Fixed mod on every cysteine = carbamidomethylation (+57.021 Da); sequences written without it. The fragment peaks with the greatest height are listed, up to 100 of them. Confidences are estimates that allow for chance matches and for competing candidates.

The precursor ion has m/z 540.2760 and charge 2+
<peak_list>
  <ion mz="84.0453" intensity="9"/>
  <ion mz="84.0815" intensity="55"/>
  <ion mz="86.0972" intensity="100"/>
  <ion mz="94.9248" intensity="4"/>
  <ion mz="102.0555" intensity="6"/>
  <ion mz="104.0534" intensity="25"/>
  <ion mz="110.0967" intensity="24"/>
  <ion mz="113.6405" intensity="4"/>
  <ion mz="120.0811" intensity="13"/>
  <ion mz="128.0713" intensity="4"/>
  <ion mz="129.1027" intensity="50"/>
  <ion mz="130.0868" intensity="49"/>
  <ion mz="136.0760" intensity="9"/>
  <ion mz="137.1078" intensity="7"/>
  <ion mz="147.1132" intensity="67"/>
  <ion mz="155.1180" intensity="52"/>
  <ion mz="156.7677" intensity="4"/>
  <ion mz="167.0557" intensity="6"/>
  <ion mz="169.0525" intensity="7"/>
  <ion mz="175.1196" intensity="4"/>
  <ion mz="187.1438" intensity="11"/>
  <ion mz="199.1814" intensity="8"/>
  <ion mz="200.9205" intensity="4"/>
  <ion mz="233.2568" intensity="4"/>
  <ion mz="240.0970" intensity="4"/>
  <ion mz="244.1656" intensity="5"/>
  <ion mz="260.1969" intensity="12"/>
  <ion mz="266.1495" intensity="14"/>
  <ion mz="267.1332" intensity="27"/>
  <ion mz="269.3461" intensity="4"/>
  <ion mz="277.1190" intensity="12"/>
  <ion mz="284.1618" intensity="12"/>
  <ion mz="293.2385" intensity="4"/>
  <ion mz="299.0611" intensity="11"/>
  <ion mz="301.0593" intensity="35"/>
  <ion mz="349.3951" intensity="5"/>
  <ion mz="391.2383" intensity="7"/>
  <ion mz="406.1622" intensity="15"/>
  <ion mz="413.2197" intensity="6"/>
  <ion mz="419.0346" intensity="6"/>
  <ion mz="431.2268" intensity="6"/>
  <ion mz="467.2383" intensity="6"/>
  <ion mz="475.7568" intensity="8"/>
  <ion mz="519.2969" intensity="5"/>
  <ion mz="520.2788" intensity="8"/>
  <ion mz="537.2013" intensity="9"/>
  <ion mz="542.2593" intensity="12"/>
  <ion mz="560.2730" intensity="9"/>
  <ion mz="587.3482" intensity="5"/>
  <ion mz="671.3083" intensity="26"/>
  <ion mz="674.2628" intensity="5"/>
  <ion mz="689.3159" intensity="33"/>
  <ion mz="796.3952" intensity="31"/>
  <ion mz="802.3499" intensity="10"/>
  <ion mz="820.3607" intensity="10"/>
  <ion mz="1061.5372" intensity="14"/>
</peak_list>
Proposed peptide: (+26)-EKFEEMIK (0.85); something unlisted (0.15)
Modifications: an acetaldehyde adduct on the N-terminus
Calculated monoisotopic mass: 1078.5369 Da
Precursor mass error: +0.5 ppm
Matched intensity: 71%
Bond coverage: 6 of 7
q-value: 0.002
Source protein: T-complex protein 1 subunit epsilon (Cct5, P80316)
Observed mass: 1078.537 Da
Interpreted peaks:
ion	m/z
y1	147.1132
y2	260.1969
y3	391.2383
y4	520.2788
y6	796.3952
b2	284.1618
b3	431.2268
b4	560.2730
b5	689.3159
b6	820.3607
y1-H2O	129.1027
y1-NH3	130.0868
b2-H2O	266.1495
b2-NH3	267.1332
b3-H2O	413.2197
b4-H2O	542.2593
b5-H2O	671.3083
b6-H2O	802.3499
a1	128.0713
int(FE)	277.1190
int(FEE)	406.1622
int(FEEM)	537.2013
E-H2O immonium	84.0453
K-NH3 immonium	84.0815
L/I immonium	86.0972
E immonium	102.0555
M immonium	104.0534
F immonium	120.0811

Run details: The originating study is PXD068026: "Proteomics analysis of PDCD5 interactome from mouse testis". organism=Mus musculus. Sample conditions: material: testis; genotype: wild type; extract: PDCD5 immunoprecipitate. Enzyme used for proteolysis: trypsin. Run on Q Exactive Plus. These are deconvoluted peaks, so an ion of higher charge, the precursor included, can appear at its 1+ m/z.